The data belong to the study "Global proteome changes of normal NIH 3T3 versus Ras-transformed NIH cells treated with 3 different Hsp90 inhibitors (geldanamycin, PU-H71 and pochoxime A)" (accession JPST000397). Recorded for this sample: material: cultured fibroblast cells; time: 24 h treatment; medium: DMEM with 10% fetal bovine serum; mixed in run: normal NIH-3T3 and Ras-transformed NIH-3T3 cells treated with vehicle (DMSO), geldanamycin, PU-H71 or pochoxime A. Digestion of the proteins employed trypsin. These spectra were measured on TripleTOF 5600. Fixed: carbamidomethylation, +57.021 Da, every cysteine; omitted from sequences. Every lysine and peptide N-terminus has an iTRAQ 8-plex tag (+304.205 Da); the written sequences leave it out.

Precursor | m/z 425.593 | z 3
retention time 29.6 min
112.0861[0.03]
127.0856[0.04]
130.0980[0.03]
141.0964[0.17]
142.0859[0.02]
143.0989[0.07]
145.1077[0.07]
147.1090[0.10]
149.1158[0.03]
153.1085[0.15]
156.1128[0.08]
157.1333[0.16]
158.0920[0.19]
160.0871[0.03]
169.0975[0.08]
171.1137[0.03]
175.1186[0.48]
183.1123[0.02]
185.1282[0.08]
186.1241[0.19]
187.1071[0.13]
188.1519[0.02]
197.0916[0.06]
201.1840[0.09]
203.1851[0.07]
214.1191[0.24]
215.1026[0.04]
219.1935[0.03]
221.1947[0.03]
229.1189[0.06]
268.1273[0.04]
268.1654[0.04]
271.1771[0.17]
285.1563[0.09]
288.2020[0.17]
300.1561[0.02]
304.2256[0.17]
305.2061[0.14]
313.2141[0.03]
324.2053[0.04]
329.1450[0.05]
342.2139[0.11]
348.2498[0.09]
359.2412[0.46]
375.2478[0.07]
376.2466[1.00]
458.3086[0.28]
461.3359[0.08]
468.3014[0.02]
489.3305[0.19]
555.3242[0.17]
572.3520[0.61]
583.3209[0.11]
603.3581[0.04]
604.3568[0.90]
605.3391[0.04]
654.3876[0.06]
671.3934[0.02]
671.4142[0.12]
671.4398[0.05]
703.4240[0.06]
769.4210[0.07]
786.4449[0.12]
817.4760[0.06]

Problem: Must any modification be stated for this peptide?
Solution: No, nothing to report.

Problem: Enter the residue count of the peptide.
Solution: The peptide has 9 residues.

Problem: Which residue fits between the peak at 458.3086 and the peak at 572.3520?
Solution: The gap amounts to 114.0434; the matching residue is asparagine (N) at residue mass 114.0429.

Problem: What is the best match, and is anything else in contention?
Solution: ALDVNVALR (0.99)

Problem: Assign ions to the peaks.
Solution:
- y1, 175.1186
- y2, 288.2020
- y3, 359.2412
- y4, 458.3086
- y5, 572.3520
- y6, 671.4142
- y7, 786.4449
- b1, 376.2466
- b2, 489.3305
- b3, 604.3568
- b4, 703.4240
- b5, 817.4760
- y1-NH3, 158.0920
- y2-NH3, 271.1771
- y3-NH3, 342.2139
- y5-NH3, 555.3242
- y6-NH3, 654.3876
- y7-NH3, 769.4210
- a1, 348.2498
- a2, 461.3359
- internal AL-CO, 157.1333
- internal VA, 171.1137
- internal AL, 185.1282
- internal VN-CO, 186.1241
- internal DV-CO, 187.1071
- internal VN, 214.1191
- internal DV, 215.1026
- internal LD, 229.1189
- internal NVA, 285.1563
- internal DVN, 329.1450
- imm. R-NH3, 112.0861

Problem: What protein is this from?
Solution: Retinol-binding protein 1 (Rbp1, Q00915), residues 23 to 31.